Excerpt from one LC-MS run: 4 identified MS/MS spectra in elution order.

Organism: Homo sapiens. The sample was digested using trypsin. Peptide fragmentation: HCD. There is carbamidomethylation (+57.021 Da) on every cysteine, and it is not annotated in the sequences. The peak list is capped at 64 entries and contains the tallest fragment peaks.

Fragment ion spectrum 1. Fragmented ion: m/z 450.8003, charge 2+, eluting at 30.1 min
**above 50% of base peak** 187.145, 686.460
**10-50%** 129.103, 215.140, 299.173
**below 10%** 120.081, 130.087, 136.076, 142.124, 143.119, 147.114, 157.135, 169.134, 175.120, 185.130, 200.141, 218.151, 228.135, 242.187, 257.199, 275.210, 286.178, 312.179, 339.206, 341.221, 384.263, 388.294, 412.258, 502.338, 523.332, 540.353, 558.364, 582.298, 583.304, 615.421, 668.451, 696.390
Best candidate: TIALNLKK
Confidence: 99%
Lower-ranked matches: none
PTMs: none
Elemental formula: C41H77N11O11
Taxon: Homo sapiens
Precursor neutral mass: 899.586 Da
Order not fixed by the main ion series: T1-I2
Peak assignments:
  187.145 a2
  686.460 y6
  299.173 internal ALN
  215.140 b2
  129.103 y1-H2O
  412.258 internal IALN
  615.421 y5
  275.210 y2
  130.087 y1-NH3
  502.338 y4
  228.135 internal LN
  242.187 internal LK
  147.114 y1
  185.130 internal IA
  157.135 internal IA-CO
  286.178 b3
  200.141 internal LN-CO
  388.294 y3
  257.199 y2-H2O
  341.221 internal LNL

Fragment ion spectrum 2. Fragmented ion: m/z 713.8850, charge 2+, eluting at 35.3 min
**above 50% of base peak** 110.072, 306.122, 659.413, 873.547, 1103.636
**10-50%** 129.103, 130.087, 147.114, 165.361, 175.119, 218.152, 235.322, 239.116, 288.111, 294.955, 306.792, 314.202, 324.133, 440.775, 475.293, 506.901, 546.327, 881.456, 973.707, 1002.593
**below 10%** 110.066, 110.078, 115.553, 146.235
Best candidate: GQ(deam)HTETLLAGSLAK
Confidence: 99%
Lower-ranked matches: none
PTMs: deamidation on Q2
Elemental formula: C61H103N17O22
Taxon: Homo sapiens
Precursor neutral mass: 1425.755 Da
Order not fixed by the main ion series: G1-H3, T6-L7, G10-L12
Peak assignments:
  110.072 imm(H)
  306.122 b3-H2O
  1103.636 y11
  873.547 y9
  659.413 y7
  1002.593 y10
  218.152 y2
  324.133 b3
  147.114 y1
  475.293 y5
  546.327 y6
  239.116 internal HT
  129.103 y1-H2O
  130.087 y1-NH3

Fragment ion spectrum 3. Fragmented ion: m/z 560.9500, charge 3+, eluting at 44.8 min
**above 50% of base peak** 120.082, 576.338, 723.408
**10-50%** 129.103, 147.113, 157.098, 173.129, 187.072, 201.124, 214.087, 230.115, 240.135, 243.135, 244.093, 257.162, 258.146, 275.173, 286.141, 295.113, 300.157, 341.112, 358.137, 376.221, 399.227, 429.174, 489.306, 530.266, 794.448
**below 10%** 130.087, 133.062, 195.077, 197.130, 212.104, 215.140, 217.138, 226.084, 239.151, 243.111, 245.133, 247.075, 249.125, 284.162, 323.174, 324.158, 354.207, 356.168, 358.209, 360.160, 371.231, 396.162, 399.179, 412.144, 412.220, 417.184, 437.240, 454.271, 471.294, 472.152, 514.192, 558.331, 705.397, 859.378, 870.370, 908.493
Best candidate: VGELMDQNAFSLTQK
Confidence: 99%
Lower-ranked matches: none
PTMs: none
Elemental formula: C72H117N19O25S
Taxon: Homo sapiens
Precursor neutral mass: 1679.828 Da
Order not fixed by the main ion series: V1-G2, D6-Q7
Peak assignments:
  723.408 y6
  576.338 y5
  120.082 imm(F)
  376.221 y3
  286.141 b3
  300.157 internal GEL
  157.098 b2
  258.146 a3
  230.115 internal TQ
  129.103 a2
  244.093 internal DQ
  243.135 internal EL
  489.306 y4
  399.227 b4
  187.072 internal GE
  147.113 y1
  201.124 internal SL
  794.448 y7
  275.173 y2
  257.162 y2-H2O
  530.266 b5
  173.129 internal SL-CO
  358.137 internal DQN
  429.174 internal DQNA
  371.231 a4
  705.397 y6-H2O
  245.133 internal LM
  870.370 b8-NH3
  558.331 y5-H2O
  908.493 y8
  247.075 internal MD
  360.160 internal LMD
  130.087 y1-NH3
  212.104 internal TQ-H2O
  197.130 internal LT-H2O
  215.140 internal LT
  358.209 y3-H2O
  217.138 internal LM-CO
  243.111 internal QN
  471.294 y4-H2O

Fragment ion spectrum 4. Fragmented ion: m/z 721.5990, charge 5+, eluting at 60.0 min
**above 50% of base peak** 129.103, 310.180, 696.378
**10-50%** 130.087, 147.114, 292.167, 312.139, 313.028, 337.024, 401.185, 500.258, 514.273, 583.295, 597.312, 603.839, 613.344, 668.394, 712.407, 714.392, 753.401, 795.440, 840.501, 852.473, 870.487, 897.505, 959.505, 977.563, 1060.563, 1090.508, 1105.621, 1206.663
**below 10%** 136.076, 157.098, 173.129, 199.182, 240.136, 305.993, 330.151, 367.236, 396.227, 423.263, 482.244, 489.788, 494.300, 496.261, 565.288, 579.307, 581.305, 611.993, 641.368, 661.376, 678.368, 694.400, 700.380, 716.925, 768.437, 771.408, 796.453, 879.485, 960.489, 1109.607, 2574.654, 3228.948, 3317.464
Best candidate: VPTMALTVGVGTVMDAREVMILITGAHKAFALYK
Confidence: 90%
Lower-ranked matches: none
PTMs: none
Elemental formula: C163H271N41O44S3
Precursor neutral mass: 3602.959 Da
Order not fixed by the main ion series: V1-A5, V8-G9, V10-I21, G25-A26
Peak assignments:
  696.378 b7-H2O
  129.103 y1-H2O
  310.180 y2
  1206.663 y11
  401.185 internal PTMA
  712.407 y6
  1105.621 y10
  852.473 b9-H2O
  714.392 b7
  977.563 y8
  613.344 b6
  514.273 internal PTMAL
  840.501 y7
  147.114 y1
  870.487 b9
  603.839 y11 2+
  500.258 b5
  130.087 y1-NH3
  312.139 internal PTM-H2O
  292.167 y2-H2O
  795.440 b8-H2O
  136.076 imm(Y)
  641.368 y5
  423.263 y3
  330.151 internal PTM
  1109.607 b12-H2O
  494.300 y4
  157.098 internal VG
  482.244 b5-H2O
  716.925 y13 2+